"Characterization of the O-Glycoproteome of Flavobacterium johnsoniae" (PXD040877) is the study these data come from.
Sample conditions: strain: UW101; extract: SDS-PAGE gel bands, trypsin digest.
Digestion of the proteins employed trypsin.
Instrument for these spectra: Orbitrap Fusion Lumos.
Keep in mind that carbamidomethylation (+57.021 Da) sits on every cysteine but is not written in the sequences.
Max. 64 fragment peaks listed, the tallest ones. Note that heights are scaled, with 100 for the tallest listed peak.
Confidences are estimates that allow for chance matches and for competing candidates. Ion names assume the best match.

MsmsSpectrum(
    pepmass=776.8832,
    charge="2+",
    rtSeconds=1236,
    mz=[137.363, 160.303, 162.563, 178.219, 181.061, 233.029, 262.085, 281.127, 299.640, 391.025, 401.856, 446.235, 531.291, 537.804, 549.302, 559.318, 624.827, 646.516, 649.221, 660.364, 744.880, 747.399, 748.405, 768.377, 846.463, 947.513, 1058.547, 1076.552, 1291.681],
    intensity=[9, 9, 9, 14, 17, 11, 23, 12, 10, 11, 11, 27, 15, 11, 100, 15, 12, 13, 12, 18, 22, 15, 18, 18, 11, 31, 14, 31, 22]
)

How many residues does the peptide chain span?
A total of 14 residues.

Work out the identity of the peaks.
  262.085 b2+
  446.235 y4+
  559.318 y5+
  660.364 y6+
  744.880 prec-CH4SO++
  747.399 y7+
  768.377 prec-NH3++
  846.463 y8+
  947.513 y9+
  1058.547 y10-H2O+
  1076.552 y10+
  1291.681 y12+

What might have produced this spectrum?
#1 NM[+15.9949]SKETVSTIGNQK [firm]

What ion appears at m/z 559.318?
m/z 559.318 is identified as y5+, representing the last 5 residues (IGNQK), charge 1+.

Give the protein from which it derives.
Beta-lactamase domain protein (Fjoh_4881, A5FA92), residues 191 to 204.